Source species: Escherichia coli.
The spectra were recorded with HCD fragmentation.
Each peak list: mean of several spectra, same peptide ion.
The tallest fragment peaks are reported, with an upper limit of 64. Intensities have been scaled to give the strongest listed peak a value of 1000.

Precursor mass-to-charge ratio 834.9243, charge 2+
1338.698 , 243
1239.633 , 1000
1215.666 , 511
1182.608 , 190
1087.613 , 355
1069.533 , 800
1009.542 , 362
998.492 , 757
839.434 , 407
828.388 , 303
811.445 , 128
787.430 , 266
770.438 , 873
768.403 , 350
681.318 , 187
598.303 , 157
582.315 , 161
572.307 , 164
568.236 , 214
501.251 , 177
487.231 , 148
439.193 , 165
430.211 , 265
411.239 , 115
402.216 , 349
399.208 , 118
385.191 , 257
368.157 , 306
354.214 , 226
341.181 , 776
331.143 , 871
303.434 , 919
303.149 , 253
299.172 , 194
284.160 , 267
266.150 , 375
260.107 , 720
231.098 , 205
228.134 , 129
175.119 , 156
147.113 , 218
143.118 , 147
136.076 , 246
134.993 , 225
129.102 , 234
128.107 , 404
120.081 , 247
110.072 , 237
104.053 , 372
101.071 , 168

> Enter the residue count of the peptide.
17 residues in total.

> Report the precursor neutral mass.
1667.834 Da, obtained as 2 × (m/z − 1.00728).

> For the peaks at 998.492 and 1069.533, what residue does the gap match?
Taking the difference yields 71.041, in agreement with alanine (A), residue mass 71.037.

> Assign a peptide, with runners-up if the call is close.
AGMAVGLAGLFIEAHPD (high)

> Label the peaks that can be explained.
101.071 a2, 104.053 immonium M, 110.072 immonium H, 120.081 immonium F, 228.134 internal AVG, 231.098 y2, 260.107 b3, 299.172 internal GLAG, 303.149 a4, 331.143 b4, 368.157 y3, 402.216 a5, 430.211 b5, 439.193 y4, 487.231 b6, 568.236 y5, 681.318 y6, 768.403 b16^2, 828.388 y7, 998.492 y9, 1069.533 y10, 1182.608 y11, 1239.633 y12, 1338.698 y13